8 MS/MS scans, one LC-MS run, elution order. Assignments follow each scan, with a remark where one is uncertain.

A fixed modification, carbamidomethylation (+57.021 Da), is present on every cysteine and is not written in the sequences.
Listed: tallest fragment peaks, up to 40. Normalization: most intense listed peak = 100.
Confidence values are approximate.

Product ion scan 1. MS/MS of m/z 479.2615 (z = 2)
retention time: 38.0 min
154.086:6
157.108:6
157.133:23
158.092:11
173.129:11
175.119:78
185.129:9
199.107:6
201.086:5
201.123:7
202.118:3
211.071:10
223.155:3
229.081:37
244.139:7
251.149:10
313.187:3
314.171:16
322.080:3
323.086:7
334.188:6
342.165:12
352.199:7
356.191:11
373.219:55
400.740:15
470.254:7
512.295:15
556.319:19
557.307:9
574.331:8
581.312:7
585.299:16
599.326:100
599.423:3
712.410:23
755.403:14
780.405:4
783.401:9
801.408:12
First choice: [Formyl]-EALSRPTR, probability 85%
Formula: C39H68N14O14
Explained intensity: 83%
Fragment assignments:
- y1, 175.119
- y3, 373.219
- y7++, 400.740
- b2, 229.081
- b3, 342.165
- b5, 585.299
- b7, 783.401
- y1-H2O, 157.108
- y1-NH3, 158.092
- y3-NH3, 356.191
- y4-NH3, 512.295
- y5-NH3, 599.326
- y6-NH3, 712.410
- b2-H2O, 211.071
- a2, 201.086
- a3, 314.171
- a5, 557.307
- a7, 755.403
- p-H2O++, 470.254
- int. AL-CO, 157.133
- int. LS-CO, 173.129
- int. AL, 185.129
- int. PT, 199.107
- int. LS, 201.123
- int. SR, 244.139

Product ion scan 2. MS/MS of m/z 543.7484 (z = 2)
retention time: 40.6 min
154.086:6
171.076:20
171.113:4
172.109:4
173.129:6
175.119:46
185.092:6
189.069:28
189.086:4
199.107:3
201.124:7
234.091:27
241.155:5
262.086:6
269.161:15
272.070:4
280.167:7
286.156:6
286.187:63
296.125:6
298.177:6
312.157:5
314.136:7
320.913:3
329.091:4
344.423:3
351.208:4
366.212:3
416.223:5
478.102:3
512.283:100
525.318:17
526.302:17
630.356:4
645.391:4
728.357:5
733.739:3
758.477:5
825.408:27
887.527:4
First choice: CTPTDPEPR[Methyl], probability 90%
Formula: C44H71N13O17S
Explained intensity: 53%
Fragment assignments:
- y2, 286.187
- y4, 512.283
- y6, 728.357
- y7, 825.408
- b2, 262.086
- y1-NH3, 172.109
- y2-NH3, 269.161
- a2, 234.091
- int. TP-CO, 171.113
- int. TP, 199.107
- int. PTD-H2O, 296.125
- int. PTD, 314.136

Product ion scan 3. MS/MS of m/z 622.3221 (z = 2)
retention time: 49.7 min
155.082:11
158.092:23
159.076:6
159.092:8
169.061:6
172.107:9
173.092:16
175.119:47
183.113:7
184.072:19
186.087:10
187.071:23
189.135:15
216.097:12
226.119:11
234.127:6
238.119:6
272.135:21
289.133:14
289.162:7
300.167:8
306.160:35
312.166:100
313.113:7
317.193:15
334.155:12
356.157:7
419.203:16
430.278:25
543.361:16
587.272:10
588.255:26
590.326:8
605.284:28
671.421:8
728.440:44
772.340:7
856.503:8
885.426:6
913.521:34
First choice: GSGEGQGQILQR[Methyl], probability 90%
Formula: C50H86N18O19
Explained intensity: 30%
Fragment assignments:
- y1, 189.135
- y2, 317.193
- y3, 430.278
- y4, 543.361
- y5, 671.421
- y6, 728.440
- y7, 856.503
- y8, 913.521
- y1-NH3, 172.107
- y2-NH3, 300.167
- b3-H2O, 184.072
- b4-H2O, 313.113

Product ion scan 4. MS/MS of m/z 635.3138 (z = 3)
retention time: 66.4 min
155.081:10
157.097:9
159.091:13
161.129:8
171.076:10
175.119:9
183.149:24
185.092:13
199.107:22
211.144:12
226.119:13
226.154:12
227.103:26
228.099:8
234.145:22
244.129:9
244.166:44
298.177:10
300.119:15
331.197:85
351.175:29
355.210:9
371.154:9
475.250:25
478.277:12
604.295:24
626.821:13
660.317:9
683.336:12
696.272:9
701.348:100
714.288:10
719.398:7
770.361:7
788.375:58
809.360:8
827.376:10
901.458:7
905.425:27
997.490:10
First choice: DKTESVTSGPLSPEGSPSK selected as M+1, probability 99%
Formula: C79H131N21O33
Explained intensity: 70%
Fragment assignments:
- y2, 234.145
- y3, 331.197
- y5, 475.250
- y6, 604.295
- y7, 701.348
- y7++, 351.175
- y8, 788.375
- y9, 901.458
- b2, 244.129
- b6, 660.317
- b9, 905.425
- y3-H2O++, 157.097
- y7-H2O, 683.336
- y8-H2O, 770.361
- b2-H2O, 226.119
- b2-NH3, 227.103
- int. GP, 155.081
- int. PL-CO, 183.149
- int. SP, 185.092
- int. PL, 211.144
- int. PLS, 298.177
- int. SPEG, 371.154

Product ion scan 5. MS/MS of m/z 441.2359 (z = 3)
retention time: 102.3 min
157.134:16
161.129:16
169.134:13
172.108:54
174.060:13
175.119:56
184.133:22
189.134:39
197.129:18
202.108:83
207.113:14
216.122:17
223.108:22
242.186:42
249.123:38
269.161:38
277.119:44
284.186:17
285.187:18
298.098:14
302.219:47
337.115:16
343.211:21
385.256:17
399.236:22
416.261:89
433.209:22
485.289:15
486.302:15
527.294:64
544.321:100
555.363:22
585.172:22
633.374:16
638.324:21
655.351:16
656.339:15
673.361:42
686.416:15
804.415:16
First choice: IKFEMEQNLR[Methyl], probability 90%
Formula: C58H96N16O17S
Explained intensity: 51%
Fragment assignments:
- y1, 189.134
- y2, 302.219
- y3, 416.261
- y4, 544.321
- y5, 673.361
- b2, 242.186
- y1-NH3, 172.108
- y3-NH3, 399.236
- y4-NH3, 527.294
- y5-H2O, 655.351
- y5-NH3, 656.339
- int. FE-CO, 249.123
- int. FE, 277.119

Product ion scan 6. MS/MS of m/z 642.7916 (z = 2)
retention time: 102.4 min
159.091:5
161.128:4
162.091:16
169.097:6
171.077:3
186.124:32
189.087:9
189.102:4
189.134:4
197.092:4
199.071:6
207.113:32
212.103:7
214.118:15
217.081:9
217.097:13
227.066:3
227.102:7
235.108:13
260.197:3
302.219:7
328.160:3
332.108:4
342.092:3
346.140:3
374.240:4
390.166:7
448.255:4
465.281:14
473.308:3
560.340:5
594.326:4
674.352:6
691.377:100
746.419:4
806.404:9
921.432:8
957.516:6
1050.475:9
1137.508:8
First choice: FSEDDPEYLR[Methyl], probability 90%
Formula: C57H81N13O21
Explained intensity: 68%
Fragment assignments:
- y1, 189.134
- y2, 302.219
- y3, 465.281
- y4, 594.326
- y5, 691.377
- y6, 806.404
- y7, 921.432
- y8, 1050.475
- y9, 1137.508
- b2, 235.108
- y3-NH3, 448.255
- y5-NH3, 674.352
- b2-H2O, 217.097
- b3-H2O, 346.140
- a2, 207.113
- int. SE-CO, 189.087
- int. SE-H2O, 199.071
- int. SE, 217.081
- int. PE, 227.102
- int. SED, 332.108
- int. PEY, 390.166

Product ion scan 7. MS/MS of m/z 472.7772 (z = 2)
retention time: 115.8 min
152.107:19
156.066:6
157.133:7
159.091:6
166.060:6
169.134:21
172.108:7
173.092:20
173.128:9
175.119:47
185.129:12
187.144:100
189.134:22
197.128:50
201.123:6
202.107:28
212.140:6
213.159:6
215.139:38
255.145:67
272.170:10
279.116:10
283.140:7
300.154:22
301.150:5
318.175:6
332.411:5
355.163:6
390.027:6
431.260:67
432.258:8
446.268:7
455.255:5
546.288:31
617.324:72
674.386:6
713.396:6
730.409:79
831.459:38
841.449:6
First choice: LTLADIER[Methyl], probability 60%; or LTLADIE[Methyl]R, probability 30%
These differ only in where the modification sits.
Fragment assignments (first sequence):
- y1, 189.134
- y2, 318.175
- y3, 431.260
- y4, 546.288
- y5, 617.324
- y6, 730.409
- y7, 831.459
- b2, 215.139
- y1-NH3, 172.108
- y2-NH3, 301.150
- b2-H2O, 197.128
- a2, 187.144
- int. LA-CO, 157.133
- int. LA, 185.129
- int. LAD, 300.154

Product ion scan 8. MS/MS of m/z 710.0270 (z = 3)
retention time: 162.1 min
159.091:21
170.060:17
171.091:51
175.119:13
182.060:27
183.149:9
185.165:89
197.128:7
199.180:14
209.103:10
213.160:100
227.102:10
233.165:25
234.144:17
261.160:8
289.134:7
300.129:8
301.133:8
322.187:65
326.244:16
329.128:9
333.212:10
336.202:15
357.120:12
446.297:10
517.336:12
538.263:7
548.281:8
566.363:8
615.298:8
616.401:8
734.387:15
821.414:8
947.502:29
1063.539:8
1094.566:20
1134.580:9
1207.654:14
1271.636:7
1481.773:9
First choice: not identified

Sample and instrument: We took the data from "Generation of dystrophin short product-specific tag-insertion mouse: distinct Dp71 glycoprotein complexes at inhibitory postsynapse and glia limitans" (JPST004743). This one is from Mus musculus. Anti-HA immunoprecipitation of Dp71 complexes from adult mouse brain tissue; LC-MS/MS on a Q Exactive. enzyme=trypsin. Mass spectrometer Q Exactive, fragmentation HCD.